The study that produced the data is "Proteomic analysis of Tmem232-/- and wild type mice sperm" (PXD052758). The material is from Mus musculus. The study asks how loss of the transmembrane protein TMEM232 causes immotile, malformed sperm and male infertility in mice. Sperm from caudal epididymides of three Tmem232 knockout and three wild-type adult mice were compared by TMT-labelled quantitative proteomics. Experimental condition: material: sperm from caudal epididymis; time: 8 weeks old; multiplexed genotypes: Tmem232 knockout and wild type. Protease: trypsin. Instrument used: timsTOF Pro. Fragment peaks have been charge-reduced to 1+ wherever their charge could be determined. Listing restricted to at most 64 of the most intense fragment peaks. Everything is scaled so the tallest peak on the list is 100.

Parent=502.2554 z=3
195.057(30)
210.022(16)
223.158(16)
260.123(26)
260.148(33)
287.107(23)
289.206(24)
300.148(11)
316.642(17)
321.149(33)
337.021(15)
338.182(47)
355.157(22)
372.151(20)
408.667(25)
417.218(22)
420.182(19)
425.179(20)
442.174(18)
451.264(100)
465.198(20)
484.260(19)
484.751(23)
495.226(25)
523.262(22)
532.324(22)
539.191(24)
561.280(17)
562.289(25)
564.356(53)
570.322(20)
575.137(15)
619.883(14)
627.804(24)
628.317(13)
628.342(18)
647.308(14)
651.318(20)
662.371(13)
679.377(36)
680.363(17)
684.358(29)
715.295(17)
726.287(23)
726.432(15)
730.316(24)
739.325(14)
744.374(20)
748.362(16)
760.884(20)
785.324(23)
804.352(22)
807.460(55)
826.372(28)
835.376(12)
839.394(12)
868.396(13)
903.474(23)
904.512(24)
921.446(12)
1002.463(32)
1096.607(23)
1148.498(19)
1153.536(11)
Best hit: HLTGEC(cam)KDLIYR, very strong
PTMs: carbamidomethylation on C6; Molecular formula: C65H105N19O20S; Monoisotopic mass: 1503.7504 Da; Precursor error: -4.0 ppm; Backbone bonds with an ion: 8 of 11; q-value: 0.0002; Protein match: Testis-specific serine/threonine-protein kinase 1 (Tssk1b, Q61241); Location: 240-251; Organism: Mus musculus; Residues the ladder does not order: T3-E5, Y11-R12
Matched peaks:
223.16: a2
338.18: y2
451.26: y3
484.26: y7^2+
564.36: y4
627.80: y10^2+
679.38: y5
684.36: y11^2+
807.46: y6
826.37: b7